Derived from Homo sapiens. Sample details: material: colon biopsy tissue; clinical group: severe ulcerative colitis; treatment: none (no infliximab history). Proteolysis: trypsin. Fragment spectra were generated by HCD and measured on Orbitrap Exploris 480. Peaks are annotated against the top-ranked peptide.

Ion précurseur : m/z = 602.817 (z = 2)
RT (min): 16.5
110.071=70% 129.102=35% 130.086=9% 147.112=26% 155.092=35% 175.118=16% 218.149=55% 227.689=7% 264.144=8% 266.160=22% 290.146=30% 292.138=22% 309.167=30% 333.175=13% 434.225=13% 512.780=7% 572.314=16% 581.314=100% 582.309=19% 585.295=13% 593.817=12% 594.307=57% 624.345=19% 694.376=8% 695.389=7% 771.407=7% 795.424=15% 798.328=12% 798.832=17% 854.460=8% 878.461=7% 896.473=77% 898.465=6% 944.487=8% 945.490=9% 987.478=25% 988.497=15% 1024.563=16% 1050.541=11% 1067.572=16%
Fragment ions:
896.473 y8+
110.071 immonium H
594.307 precursor-NH3++
218.149 y2+
129.102 y1-H2O+
309.167 b2+
147.112 y1+
987.478 b8+
292.138 b2-NH3+
624.345 b5+
1067.572 y9+
795.424 y7+
333.175 y3+
434.225 y4+
593.817 precursor-H2O++
1050.541 y9-NH3+
130.086 y1-NH3+
854.460 b7-H2O+
694.376 y6+
771.407 b6+
878.461 y8-H2O+
First choice: HK[+43.0058]TTIFTDAK, probability 0.85
Modified residues: carbamylation on K2 | Chemical formula: C53H85N15O17 | Monoisotopic mass: 1203.6248 Da | Explained intensity: 60% | Cleavages seen: 9 of 9 | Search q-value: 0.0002 | Species: Homo sapiens | Residues the ladder does not order: none